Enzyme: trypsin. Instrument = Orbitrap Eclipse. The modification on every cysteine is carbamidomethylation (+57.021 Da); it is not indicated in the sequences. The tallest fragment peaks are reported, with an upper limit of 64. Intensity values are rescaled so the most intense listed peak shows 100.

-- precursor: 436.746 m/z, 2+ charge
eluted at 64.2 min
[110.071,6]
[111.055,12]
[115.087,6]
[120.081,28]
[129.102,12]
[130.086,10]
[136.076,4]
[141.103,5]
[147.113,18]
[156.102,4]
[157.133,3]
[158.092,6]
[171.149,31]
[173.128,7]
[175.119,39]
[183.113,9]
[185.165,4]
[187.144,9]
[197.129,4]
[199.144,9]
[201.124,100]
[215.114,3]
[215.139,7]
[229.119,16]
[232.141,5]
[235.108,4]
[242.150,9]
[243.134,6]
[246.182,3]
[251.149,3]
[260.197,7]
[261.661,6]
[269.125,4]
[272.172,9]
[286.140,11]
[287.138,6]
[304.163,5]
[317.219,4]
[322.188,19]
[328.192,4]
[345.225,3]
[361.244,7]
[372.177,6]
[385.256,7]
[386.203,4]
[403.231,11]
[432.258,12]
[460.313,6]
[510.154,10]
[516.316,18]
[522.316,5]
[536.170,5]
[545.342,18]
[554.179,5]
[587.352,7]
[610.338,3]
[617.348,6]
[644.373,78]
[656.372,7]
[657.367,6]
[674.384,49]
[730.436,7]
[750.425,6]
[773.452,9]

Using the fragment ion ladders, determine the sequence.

For the precursor at m/z 436.746 in charge state 2+, the neutral mass is 871.477 Da.

y ions, from the C-terminus, starting at water plus a proton (19.018):
y1 175.119: +156.101 = R
y2 304.163: +129.044 = E
y3 403.231: +99.068 = V
y4 516.316: +113.085 = L/I
y5 587.352: +71.036 = A
y6 644.373: +57.021 = G
The last y ion falls 228.11 short of MH+, which corresponds to perhaps D + L/I, or E + V, or M + P (order unknown)

Series: b; read from: N-terminus; start: a proton (1.007):
b2 229.119: +228.112 = perhaps D + L/I, or E + V, or M + P (order unknown)
b3 286.140: +57.021 = G

What the steps support is <228.112>GALVER; they leave the rest open. I and L are not distinguished.

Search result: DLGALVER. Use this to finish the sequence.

Gap 228.112 -> DL (228.111)
Peptide mass: 871.476 Da (calculated).

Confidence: 0.99
Peak annotations:
y(1)+	175.119
y(2)+	304.163
y(3)+	403.231
y(4)+	516.316
y(5)+	587.352
y(6)+	644.373
b(2)+	229.119
b(3)+	286.140
y(1)-NH3+	158.092
y(2)-NH3+	287.138
y(3)-NH3+	386.203
a(2)+	201.124
int LGA	242.150
Probable co-eluting peptide: VVELSLGR, charge 2, m/z 436.76; its peaks: b(2)+ 199.144, y(2)+ 232.141, y(3)+ 345.225, y(4)+ 432.258, y(5)+ 545.342, y(6)+ 674.384, y(7)+ 773.452